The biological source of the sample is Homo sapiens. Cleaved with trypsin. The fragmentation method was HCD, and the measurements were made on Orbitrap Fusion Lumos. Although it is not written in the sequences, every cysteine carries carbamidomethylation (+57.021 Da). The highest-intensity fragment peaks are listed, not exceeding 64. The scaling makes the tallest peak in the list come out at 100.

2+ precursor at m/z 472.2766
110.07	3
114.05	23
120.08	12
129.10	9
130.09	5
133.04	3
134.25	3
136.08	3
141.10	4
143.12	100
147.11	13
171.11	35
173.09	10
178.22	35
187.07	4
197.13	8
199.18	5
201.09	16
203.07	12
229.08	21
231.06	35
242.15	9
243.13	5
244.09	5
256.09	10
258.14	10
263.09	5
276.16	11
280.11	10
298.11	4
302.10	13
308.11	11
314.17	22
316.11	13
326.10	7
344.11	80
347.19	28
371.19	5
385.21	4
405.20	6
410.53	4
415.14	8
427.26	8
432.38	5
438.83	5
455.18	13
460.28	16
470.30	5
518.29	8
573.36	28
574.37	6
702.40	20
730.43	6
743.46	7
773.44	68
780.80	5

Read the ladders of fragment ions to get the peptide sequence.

The precursor m/z of 472.2766 at charge 2+ translates to a neutral mass of 942.539 Da.

The y ladder begins at 19.018 (water plus a proton) and is read from the C-terminus:
y1 147.11: +128.09 = K
y2 276.16: +129.05 = E
y3 347.19: +71.03 = A
y4 460.28: +113.09 = L/I
y5 573.36: +113.08 = L/I
y6 702.40: +129.04 = E
y7 773.44: +71.04 = A
Subtract the last y ion from the whole peptide (MH+): 170.11 = possibly A + V, or G + L/I

Start at 1.007 (a proton) and follow the b series from the N-terminus:
b2 171.11: +170.10 = possibly A + V, or G + L/I
b3 242.15: +71.04 = A
b4 371.19: +129.04 = E

These steps get as far as [170.10 Da]AELLAEK, leaving the gaps open. Read L as L or I.

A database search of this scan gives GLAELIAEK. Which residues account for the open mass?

The gap of 170.10 is GL, calculated 170.106.
Its calculated mass is 942.539 Da, and the precursor gives 942.539.

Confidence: 99%
Annotated peaks:
147.11: y1
276.16: y2
347.19: y3
460.28: y4
573.36: y5
702.40: y6
773.44: y7
171.11: b2
242.15: b3
371.19: b4
129.10: y1-18
130.09: y1-17
258.14: y2-18
143.12: a2
173.09: internal-AE-28
201.09: internal-AE
243.13: internal-EL
314.17: internal-LAE
427.26: internal-LAEL